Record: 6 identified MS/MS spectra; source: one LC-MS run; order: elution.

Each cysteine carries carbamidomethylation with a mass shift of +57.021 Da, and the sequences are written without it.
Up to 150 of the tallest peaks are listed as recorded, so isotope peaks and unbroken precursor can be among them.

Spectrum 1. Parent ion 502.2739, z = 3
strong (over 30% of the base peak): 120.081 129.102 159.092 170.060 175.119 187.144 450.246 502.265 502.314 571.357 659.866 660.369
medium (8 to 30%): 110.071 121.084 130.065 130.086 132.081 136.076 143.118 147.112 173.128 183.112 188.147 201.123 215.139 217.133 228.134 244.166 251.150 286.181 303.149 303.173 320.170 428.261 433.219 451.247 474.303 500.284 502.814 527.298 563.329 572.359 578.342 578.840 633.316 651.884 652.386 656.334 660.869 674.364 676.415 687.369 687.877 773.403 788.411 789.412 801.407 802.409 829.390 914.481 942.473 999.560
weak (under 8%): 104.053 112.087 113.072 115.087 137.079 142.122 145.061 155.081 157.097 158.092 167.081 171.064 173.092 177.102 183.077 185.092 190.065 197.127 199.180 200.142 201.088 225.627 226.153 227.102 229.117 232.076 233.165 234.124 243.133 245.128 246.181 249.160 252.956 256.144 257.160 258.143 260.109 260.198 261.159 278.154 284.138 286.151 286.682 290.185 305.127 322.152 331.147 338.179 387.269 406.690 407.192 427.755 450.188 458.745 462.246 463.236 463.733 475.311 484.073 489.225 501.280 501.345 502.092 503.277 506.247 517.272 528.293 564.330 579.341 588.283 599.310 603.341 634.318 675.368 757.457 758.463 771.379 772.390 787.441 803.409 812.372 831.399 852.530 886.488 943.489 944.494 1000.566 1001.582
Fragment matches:
- 175.12: y1
- 303.17: y3
- 450.25: y4
- 225.63: y4++
- 563.33: y5
- 676.42: y6
- 999.56: y9
- 500.28: y9++
- 578.34: y10++
- 659.87: y11++
- 506.25: b3
- 829.39: b6
- 942.47: b7
- 528.29: b8++
- 158.09: y1-NH3
- 286.15: y3-NH3
- 433.22: y4-NH3
- 787.44: y7-H2O
- 489.23: b3-NH3
- 812.37: b6-NH3
- 406.69: b6-NH3++
- 463.24: b7-NH3++
- 322.15: a2
- 801.41: a6
- 914.48: a7
- 112.09: immonium R-NH3
- 120.08: immonium F
- 136.08: immonium Y
- 159.09: immonium W
- 121.08: immonium F 13C
- 137.08: immonium Y 13C
- 407.19: b6-NH3++ 13C
- 451.25: y4 13C
- 463.73: b7-NH3++ 13C
- 564.33: y5 13C
- 578.84: y10++ 13C
- 579.34: y10++ 13C2
- 660.37: y11++ 13C
- 660.87: y11++ 13C2
- 802.41: a6 13C
- 803.41: a6 13C2
- 1000.57: y9 13C
Leading candidate: WYRPPELLFGAR
Confidence: high
Next best: none
PTMs: none; Elemental formula: C73H105N19O16; Source protein: Cyclin-dependent kinase 7 (NEMVEDRAFT_v1g130552, A7ST16); Taxon: Nematostella vectensis; Precursor neutral mass: 1503.800 Da

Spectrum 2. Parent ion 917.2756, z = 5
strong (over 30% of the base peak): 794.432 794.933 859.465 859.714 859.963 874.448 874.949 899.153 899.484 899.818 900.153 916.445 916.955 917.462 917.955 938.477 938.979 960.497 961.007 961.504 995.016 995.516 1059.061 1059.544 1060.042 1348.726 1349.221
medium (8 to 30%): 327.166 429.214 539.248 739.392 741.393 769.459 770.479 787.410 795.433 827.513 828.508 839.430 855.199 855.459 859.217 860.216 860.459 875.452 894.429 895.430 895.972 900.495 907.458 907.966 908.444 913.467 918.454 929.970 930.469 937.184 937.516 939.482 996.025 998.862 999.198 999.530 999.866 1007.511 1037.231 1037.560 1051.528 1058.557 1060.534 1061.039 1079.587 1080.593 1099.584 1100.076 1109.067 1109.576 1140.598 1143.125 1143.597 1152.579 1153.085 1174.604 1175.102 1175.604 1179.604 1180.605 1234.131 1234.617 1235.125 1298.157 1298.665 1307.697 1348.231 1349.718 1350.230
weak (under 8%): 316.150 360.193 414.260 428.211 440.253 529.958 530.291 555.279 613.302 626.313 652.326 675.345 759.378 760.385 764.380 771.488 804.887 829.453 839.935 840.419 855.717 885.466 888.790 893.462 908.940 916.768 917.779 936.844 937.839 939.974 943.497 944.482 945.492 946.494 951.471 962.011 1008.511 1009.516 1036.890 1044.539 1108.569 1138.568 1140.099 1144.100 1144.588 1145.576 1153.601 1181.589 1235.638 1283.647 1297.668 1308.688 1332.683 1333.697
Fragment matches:
- 794.43: y15++
- 529.96: y15+++
- 874.45: y16++
- 938.48: y17++
- 995.02: y18++
- 1059.54: y19++
- 1109.07: y20++
- 1152.58: y21++
- 1234.13: y22++
- 1283.65: y23++
- 894.43: b7
- 1007.51: b8
- 1108.57: b9
- 1179.60: b10
- 1307.70: b11
- 839.43: b14++
- 895.97: b15++
- 960.50: b16++
- 1058.56: b18++
- 1140.10: b19++
- 1297.67: b22++
- 929.97: y17-NH3++
- 1143.60: y21-H2O++
- 1174.60: b20-H2O++
- 316.15: internal SVE
- 360.19: internal PVY
- 613.30: internal PCLLE
- 530.29: y15+++ 13C
- 794.93: y15++ 13C
- 795.43: y15++ 13C2
- 839.94: b14++ 13C
- 874.95: y16++ 13C
- 875.45: y16++ 13C2
- 895.43: b7 13C
- 930.47: y17-NH3++ 13C
- 938.98: y17++ 13C
- 939.48: y17++ 13C2
- 961.01: b16++ 13C
- 961.50: b16++ 13C2
- 962.01: b16++ 13C3
- 995.52: y18++ 13C
- 996.03: y18++ 13C2
- 1008.51: b8 13C
- 1009.52: b8 13C2
- 1059.06: b18++ 13C
- 1060.04: y19++ 13C
- 1060.53: y19++ 13C2
- 1061.04: y19++ 13C3
- 1109.58: y20++ 13C
- 1140.60: b19++ 13C
- 1144.10: y21-H2O++ 13C
- 1153.09: y21++ 13C
- 1175.10: b20-H2O++ 13C
- 1175.60: b20-H2O++ 13C2
- 1180.61: b10 13C
Leading candidate: RVLYACMLTAKPCLLEPVYSVEIQCPESAVGGIYGVLNRR
Confidence: fairly high
Next best: none
PTMs: only the fixed ones; Elemental formula: C202H329N55O58S4; Source protein: Tr-type G domain-containing protein (NEMVEDRAFT_v1g162182, A7RSB9); Taxon: Nematostella vectensis; Precursor neutral mass: 4581.342 Da

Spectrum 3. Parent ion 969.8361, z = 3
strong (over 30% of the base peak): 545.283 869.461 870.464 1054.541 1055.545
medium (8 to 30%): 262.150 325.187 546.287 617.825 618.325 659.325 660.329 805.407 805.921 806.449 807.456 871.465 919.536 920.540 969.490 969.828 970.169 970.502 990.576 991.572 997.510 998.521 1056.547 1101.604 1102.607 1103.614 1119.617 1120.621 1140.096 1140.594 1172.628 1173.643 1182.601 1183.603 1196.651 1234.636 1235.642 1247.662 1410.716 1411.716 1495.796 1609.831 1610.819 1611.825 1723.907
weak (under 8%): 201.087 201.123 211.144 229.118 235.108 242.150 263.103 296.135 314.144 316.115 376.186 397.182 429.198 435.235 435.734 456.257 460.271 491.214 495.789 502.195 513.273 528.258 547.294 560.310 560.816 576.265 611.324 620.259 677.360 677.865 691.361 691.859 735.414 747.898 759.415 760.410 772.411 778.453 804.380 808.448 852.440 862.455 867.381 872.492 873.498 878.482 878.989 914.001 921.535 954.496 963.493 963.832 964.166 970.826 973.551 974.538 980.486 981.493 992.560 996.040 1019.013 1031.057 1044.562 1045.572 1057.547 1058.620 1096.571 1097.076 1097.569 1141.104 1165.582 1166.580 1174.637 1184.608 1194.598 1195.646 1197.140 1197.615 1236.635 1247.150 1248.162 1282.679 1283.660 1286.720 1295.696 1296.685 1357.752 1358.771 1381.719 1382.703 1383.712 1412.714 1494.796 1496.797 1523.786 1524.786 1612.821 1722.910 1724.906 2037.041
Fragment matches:
- 1058.62: y10
- 878.48: y16++
- 914.00: y17++
- 1031.06: y19++
- 1096.57: y20++
- 1140.10: y21++
- 1196.65: y22++
- 1247.15: y23++
- 1282.68: y24++
- 1381.72: y27-NH3++
- 397.18: b6-H2O
- 611.32: b8-H2O
- 878.99: y16++ 13C
- 1097.08: y20++ 13C
- 1097.57: y20++ 13C2
- 1140.59: y21++ 13C
- 1141.10: y21++ 13C2
- 1247.66: y23++ 13C
- 1248.16: y23++ 13C2
Leading candidate: AGAGSATLSMAYAGKEFVHSVIEALNGKK
Confidence: fairly high
Next best: none
PTMs: none; Elemental formula: C128H207N35O40S; Precursor neutral mass: 2906.486 Da

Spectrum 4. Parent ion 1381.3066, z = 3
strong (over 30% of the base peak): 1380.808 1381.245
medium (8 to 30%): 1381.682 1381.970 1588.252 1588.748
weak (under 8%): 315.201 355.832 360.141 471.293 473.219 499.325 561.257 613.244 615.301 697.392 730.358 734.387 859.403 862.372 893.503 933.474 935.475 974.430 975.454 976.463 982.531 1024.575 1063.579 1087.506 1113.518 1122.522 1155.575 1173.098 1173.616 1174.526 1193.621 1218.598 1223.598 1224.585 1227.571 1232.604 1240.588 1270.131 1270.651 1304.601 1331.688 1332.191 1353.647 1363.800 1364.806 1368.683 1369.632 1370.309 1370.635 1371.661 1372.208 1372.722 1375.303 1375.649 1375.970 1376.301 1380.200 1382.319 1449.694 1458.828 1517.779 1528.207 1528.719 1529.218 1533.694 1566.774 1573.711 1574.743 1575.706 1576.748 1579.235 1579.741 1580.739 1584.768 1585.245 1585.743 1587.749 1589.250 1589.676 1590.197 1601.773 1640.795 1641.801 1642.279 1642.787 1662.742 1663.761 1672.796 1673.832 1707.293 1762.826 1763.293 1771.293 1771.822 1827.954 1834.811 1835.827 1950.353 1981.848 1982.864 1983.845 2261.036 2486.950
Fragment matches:
- 862.37: y7
- 975.45: y8
- 1122.52: y9
- 1533.69: y12
- 1662.74: y13
- 1834.81: y15
- 1981.85: y16
- 1528.21: y27++
- 1584.77: y28++
- 1642.28: y29++
- 1771.29: y31++
- 360.14: b3
- 473.22: b4
- 730.36: b6
- 859.40: b7
- 974.43: b8
- 1087.51: b9
- 1240.59: b23++
- 1640.80: b29++
- 1762.83: y31-NH3++
- 1227.57: b11-H2O
- 1672.80: b16-H2O
- 1575.71: b28-NH3++
- 1375.30: precursor-H2O+++
- 976.46: y8 13C
- 1375.65: precursor-H2O+++ 13C
- 1528.72: y27++ 13C
- 1529.22: y27++ 13C2
- 1642.79: y29++ 13C
- 1835.83: y15 13C
- 1982.86: y16 13C
Leading candidate: TEELKEEDIGTGAGLFEVNKFGDEYFTFITECNNPK
Confidence: fairly high
Next best: none
PTMs: only the fixed ones; Elemental formula: C184H273N43O64S; Source protein: T-complex protein 1 subunit gamma (NEMVEDRAFT_v1g237354, A7SLL4); Taxon: Nematostella vectensis; Precursor neutral mass: 4140.898 Da

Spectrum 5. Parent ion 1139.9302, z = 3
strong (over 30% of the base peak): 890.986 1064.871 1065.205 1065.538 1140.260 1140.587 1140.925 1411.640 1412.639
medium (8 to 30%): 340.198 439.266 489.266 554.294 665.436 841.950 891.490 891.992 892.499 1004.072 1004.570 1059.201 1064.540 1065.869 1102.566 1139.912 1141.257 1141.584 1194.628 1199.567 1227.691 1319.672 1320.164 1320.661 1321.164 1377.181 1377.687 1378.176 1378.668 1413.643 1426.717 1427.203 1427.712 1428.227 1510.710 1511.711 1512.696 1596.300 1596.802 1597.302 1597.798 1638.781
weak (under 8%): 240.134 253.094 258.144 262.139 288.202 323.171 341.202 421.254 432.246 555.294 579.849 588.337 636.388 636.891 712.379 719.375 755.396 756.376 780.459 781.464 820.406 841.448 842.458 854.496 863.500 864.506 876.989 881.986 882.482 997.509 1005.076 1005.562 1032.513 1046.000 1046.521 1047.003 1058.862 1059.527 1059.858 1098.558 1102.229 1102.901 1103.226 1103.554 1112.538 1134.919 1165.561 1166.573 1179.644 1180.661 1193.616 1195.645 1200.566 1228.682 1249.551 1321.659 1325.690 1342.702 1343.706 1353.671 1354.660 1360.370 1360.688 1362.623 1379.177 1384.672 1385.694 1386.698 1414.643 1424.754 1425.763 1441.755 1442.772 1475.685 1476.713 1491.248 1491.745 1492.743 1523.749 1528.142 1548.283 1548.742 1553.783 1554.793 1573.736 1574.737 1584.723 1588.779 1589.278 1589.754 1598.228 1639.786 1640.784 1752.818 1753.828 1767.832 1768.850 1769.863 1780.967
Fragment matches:
- 262.14: y2
- 432.25: y4
- 489.27: y5
- 588.34: y6
- 719.38: y7
- 1112.54: y10
- 1199.57: y11
- 1411.64: y13
- 1510.71: y14
- 1638.78: y15
- 1767.83: y16
- 1319.67: y24++
- 1377.18: y25++
- 1426.72: y26++
- 1596.30: y29++
- 1064.54: y29+++
- 1102.23: y30+++
- 665.44: b6
- 780.46: b7
- 439.27: b8++
- 1004.07: b18++
- 579.85: b11-H2O++
- 636.39: b12-H2O++
- 881.99: b16-NH3++
- 340.20: internal PNK
- 554.29: internal PNKVD
- 341.20: internal PNK 13C
- 555.29: internal PNKVD 13C
- 636.89: b12-H2O++ 13C
- 781.46: b7 13C
- 882.48: b16-NH3++ 13C
- 1004.57: b18++ 13C
- 1005.08: b18++ 13C2
- 1064.87: y29+++ 13C
- 1065.21: y29+++ 13C2
- 1065.54: y29+++ 13C3
- 1102.57: y30+++ 13C
- 1102.90: y30+++ 13C2
- 1103.23: y30+++ 13C3
- 1200.57: y11 13C
- 1320.16: y24++ 13C
- 1320.66: y24++ 13C2
- 1321.16: y24++ 13C3
- 1377.69: y25++ 13C
- 1412.64: y13 13C
- 1413.64: y13 13C2
- 1414.64: y13 13C3
- 1511.71: y14 13C
- 1596.80: y29++ 13C
- 1597.30: y29++ 13C2
- 1597.80: y29++ 13C3
- 1639.79: y15 13C
- 1640.78: y15 13C2
- 1768.85: y16 13C
- 1769.86: y16 13C2
Leading candidate: ILPNKVDPLVSLMMVEKVPDSTYEMVGGLDK
Confidence: high
Next best: none
PTMs: none; Elemental formula: C152H253N35O47S3; Source protein: 26S proteasome regulatory subunit 8 (NEMVEDRAFT_v1g196829, A7RGH4); Taxon: Nematostella vectensis; Precursor neutral mass: 3416.769 Da

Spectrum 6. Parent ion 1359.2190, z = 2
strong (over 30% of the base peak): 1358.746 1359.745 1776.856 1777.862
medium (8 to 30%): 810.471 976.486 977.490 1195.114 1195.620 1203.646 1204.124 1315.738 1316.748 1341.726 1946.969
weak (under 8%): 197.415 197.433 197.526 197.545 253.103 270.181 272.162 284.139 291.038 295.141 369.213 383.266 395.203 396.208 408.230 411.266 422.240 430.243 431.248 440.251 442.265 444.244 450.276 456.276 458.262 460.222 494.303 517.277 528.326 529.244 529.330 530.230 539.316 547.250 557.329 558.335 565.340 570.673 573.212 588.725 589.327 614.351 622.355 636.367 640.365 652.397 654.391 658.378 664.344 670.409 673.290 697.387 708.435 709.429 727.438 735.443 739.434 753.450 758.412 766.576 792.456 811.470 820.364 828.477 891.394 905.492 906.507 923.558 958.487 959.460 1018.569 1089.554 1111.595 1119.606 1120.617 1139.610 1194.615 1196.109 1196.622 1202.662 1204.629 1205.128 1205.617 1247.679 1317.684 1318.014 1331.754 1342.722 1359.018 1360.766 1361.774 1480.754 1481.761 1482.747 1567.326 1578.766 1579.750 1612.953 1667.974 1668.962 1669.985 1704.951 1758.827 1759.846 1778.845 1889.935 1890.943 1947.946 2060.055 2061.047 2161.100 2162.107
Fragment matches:
- 395.20: y3
- 673.29: y5
- 820.36: y6
- 891.39: y7
- 1578.77: y14
- 1776.86: y16
- 1889.94: y17
- 1946.97: y18
- 2060.06: y19
- 2161.10: y20
- 458.26: b5
- 557.33: b6
- 658.38: b7
- 828.48: b9
- 1758.83: y16-H2O
- 369.21: b4-H2O
- 440.25: b5-H2O
- 539.32: b6-H2O
- 640.37: b7-H2O
- 753.45: b8-H2O
- 810.47: b9-H2O
- 923.56: b10-H2O
- 272.16: internal TAV
- 396.21: y3 13C
- 558.34: b6 13C
- 811.47: b9-H2O 13C
- 1777.86: y16 13C
- 1890.94: y17 13C
- 2061.05: y19 13C
- 2162.11: y20 13C
Leading candidate: TIATAVTLGIPTPAFSTALAFYDGYR
Confidence: fairly high
Next best: none
PTMs: none; Elemental formula: C127H193N29O37; Precursor neutral mass: 2716.423 Da

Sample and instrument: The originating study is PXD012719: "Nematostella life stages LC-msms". Sample source (organism): Nematostella vectensis. The digesting enzyme was trypsin. Spectra from Q Exactive, fragmentation method HCD.